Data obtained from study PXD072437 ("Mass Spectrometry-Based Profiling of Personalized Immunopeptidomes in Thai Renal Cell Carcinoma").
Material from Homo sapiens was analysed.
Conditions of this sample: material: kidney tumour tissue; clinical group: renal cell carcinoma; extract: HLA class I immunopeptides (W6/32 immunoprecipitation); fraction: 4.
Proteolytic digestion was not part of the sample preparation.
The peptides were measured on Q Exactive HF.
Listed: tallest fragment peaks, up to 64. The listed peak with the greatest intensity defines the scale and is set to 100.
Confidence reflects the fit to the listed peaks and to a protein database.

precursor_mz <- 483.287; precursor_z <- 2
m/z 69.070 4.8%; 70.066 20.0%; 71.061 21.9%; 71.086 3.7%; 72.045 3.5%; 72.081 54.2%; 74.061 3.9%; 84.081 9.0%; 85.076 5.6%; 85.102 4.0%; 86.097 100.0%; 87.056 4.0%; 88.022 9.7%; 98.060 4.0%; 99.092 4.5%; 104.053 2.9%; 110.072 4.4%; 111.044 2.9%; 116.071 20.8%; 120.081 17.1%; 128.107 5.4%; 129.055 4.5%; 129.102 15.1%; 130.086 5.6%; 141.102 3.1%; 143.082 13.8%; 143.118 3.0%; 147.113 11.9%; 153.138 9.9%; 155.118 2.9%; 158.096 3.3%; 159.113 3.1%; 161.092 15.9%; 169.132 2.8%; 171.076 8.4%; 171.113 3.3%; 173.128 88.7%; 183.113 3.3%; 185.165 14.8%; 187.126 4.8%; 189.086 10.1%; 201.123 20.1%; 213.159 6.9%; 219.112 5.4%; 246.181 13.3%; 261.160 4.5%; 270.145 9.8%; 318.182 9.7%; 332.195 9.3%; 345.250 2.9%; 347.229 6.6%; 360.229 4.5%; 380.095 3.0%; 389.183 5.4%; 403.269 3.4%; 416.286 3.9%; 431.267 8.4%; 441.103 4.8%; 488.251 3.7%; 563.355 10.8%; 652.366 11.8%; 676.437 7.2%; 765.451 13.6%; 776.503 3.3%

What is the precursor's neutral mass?
964.559 Da, obtained as 2 × (m/z − 1.00728).

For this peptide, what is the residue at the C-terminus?
Lysine [K].

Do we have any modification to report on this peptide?
Modifications to report: none.

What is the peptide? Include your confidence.
SIIGTFTVK
Reliability: firm

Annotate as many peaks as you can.
m/z 147.11: y1
m/z 246.18: y2
m/z 347.23: y3
m/z 652.37: y6
m/z 765.45: y7
m/z 201.12: b2
m/z 129.10: y1-H2O
m/z 130.09: y1-NH3
m/z 183.11: b2-H2O
m/z 173.13: a2
m/z 143.12: int IG-CO
m/z 171.11: int IG
m/z 72.08: V immonium
m/z 74.06: T immonium
m/z 84.08: K-NH3 immonium
m/z 86.10: L/I immonium
m/z 120.08: F immonium

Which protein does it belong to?
Transmembrane protein 130 (TMEM130, Q8N3G9), residues 199 to 207.

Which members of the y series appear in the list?
y1, y2, y3, y6 and y7.

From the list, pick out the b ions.
b2.

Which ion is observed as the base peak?
m/z 86.097, ion L/I immonium, the immonium ion of leucine or isoleucine.